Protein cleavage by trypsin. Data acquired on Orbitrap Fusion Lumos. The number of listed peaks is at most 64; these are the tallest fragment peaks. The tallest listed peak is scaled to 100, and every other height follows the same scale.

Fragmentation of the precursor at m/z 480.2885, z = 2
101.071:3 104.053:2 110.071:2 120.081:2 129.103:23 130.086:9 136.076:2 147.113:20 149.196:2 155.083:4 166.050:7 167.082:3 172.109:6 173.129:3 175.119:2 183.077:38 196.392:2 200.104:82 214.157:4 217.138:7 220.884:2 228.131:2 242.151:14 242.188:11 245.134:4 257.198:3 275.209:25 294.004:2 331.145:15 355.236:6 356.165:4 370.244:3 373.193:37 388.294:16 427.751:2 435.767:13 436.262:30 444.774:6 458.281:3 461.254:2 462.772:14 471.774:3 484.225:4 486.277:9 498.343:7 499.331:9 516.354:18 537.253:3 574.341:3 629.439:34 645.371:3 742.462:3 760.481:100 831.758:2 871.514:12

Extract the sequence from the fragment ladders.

The neutral mass is 958.562 Da for the 2+ precursor at m/z 480.2885.

y ladder, read from the C-terminal end, beginning with water plus a proton (19.018):
y1 147.113: +128.095 = K
y2 275.209: +128.096 = K
y3 388.294: +113.085 = L/I
y4 516.354: +128.060 = Q
y5 629.439: +113.085 = L/I
y6 760.481: +131.042 = M
Mass difference, last y ion to MH+: 199.09 = possibly A + Q

b series, read from the N-terminus, beginning at a proton (1.007):
b2 200.104: +199.097 = possibly A + Q
b3 331.145: +131.041 = M

Result: [199.097 Da]MLQLKK, incomplete where a mass is shown. L = Leu or Ile.

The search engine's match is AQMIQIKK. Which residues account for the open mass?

The gap of 199.097 is AQ, calculated 199.096.
Whole peptide: calculated 958.563 Da, measured 958.562.

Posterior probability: 99%
Ion assignments: 147.113 (y1) | 275.209 (y2) | 388.294 (y3) | 516.354 (y4) | 629.439 (y5) | 760.481 (y6) | 444.774 (y7++) | 200.104 (b2) | 331.145 (b3) | 129.103 (y1-H2O) | 130.086 (y1-NH3) | 257.198 (y2-H2O) | 498.343 (y4-H2O) | 499.331 (y4-NH3) | 871.514 (y7-NH3) | 436.262 (y7-NH3++) | 183.077 (b2-NH3) | 172.109 (a2) | 471.774 (precursor-NH3++) | 214.157 (internal-IQ-CO) | 217.138 (internal-MI-CO) | 242.151 (internal-IQ) | 242.188 (internal-IK) | 245.134 (internal-MI) | 355.236 (internal-IQI) | 370.244 (internal-QIK) | 373.193 (internal-QMI) | 486.277 (internal-MIQI) | 101.071 (immonium Q) | 104.053 (immonium M)